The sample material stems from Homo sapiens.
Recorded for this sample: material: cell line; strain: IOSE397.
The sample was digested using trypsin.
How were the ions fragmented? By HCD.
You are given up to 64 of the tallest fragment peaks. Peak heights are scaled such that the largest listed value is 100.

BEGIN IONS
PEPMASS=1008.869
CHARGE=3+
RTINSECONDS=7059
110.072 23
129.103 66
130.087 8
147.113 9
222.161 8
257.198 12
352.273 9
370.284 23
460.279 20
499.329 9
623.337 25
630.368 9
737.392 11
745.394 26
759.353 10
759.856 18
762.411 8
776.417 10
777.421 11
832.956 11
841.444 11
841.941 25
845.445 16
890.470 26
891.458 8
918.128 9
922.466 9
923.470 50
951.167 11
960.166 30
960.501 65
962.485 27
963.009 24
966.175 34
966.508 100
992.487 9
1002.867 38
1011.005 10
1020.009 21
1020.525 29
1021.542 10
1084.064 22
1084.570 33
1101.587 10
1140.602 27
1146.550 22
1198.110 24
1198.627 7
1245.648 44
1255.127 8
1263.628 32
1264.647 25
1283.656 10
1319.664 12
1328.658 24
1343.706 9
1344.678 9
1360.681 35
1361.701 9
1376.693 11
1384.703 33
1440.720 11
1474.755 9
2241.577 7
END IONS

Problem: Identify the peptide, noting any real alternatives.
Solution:
  KKLEMDLKDLEAHIDSANKNRDEAIK - 99%

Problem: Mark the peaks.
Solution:
129.103	b2^2+
960.501	b17-H2O^2+
923.470	y24^3+
1245.648	y11
1002.867	prec-H2O^3+
1360.681	y12
1084.570	b9-NH3
1384.703	y24^2+
1263.628	y22^2+
1140.602	y20^2+
962.485	y17^2+
890.470	b15^2+
745.394	b6
623.337	y11^2+
1198.110	y21^2+
370.284	b3
110.072	Imm-H
1084.064	y19^2+
1020.009	y18^2+
460.279	y4
845.445	y7
1319.664	y23-NH3^2+
257.198	b2
832.956	b14^2+
737.392	y13^2+
841.444	y15^2+
776.417	b13^2+
1011.005	y18-H2O^2+
1101.587	b9
352.273	b3-H2O
147.113	y1
499.329	b4
1343.706	b11
630.368	b5
130.087	y1-NH3
1255.127	y22-NH3^2+